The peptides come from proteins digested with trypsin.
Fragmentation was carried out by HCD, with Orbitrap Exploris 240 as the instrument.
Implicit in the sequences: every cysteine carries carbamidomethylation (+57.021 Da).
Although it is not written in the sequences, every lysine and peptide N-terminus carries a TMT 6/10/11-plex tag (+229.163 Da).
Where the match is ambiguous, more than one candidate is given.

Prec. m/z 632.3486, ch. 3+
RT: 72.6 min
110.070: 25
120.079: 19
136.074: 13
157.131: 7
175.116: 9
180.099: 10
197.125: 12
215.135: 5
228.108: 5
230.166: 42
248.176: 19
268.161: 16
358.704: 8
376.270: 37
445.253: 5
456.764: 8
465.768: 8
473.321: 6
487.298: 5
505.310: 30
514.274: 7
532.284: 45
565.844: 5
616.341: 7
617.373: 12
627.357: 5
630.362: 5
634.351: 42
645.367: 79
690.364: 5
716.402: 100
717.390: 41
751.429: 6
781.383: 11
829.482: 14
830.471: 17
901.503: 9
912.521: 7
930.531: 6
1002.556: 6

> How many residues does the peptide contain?
Length: 14 residues.

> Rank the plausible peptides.
  GASSIAITALM[+15.9949]EEK - 0.99

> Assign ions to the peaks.
y1: 376.27
y2: 505.31
y3: 634.35
y4: 781.38
b3: 445.25
b4: 532.28
b5: 645.37
b6: 716.40
b7: 829.48
b8: 930.53
y2-18: 487.30
y3-18: 616.34
y4-64: 717.39
y5-64: 830.47
y6-64: 901.50
y7-64: 1002.56
b4-18: 514.27
b5-18: 627.36
b8-18: 912.52
a5: 617.37
internal-IT-18: 197.13
internal-IT: 215.14
intact tag: 230.17